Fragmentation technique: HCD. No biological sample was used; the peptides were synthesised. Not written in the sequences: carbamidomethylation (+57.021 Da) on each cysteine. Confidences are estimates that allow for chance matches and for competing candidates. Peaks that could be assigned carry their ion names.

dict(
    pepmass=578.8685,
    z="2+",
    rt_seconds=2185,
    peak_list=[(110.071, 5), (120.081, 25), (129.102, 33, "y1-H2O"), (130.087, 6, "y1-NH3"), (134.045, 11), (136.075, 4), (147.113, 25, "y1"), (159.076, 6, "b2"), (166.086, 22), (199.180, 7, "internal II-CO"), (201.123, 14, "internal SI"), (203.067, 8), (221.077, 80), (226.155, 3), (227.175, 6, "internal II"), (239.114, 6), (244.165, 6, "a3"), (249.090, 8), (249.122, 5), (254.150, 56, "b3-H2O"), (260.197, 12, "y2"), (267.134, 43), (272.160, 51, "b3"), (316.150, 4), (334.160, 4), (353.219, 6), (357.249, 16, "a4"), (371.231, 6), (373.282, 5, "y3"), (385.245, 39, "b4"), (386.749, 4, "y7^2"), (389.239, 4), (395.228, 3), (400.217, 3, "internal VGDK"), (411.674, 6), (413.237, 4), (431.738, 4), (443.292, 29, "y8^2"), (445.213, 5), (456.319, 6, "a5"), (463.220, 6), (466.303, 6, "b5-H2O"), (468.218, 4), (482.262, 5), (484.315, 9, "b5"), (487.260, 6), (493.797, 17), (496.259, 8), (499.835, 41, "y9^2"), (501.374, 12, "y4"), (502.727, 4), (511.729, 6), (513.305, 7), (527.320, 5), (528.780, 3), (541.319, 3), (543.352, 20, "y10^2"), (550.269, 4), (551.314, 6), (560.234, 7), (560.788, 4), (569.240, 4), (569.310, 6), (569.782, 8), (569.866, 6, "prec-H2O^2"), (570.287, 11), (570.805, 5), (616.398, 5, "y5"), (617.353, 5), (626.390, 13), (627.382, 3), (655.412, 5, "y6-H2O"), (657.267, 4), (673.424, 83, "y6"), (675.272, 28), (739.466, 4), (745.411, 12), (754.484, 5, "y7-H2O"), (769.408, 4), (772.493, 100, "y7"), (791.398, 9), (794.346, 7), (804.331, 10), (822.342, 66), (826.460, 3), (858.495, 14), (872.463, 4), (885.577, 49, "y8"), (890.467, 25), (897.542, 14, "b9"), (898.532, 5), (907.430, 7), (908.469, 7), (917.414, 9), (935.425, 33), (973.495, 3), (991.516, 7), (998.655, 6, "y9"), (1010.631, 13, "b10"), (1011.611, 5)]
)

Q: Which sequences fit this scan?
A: ASIIVGDKLLK (confidence 0.99)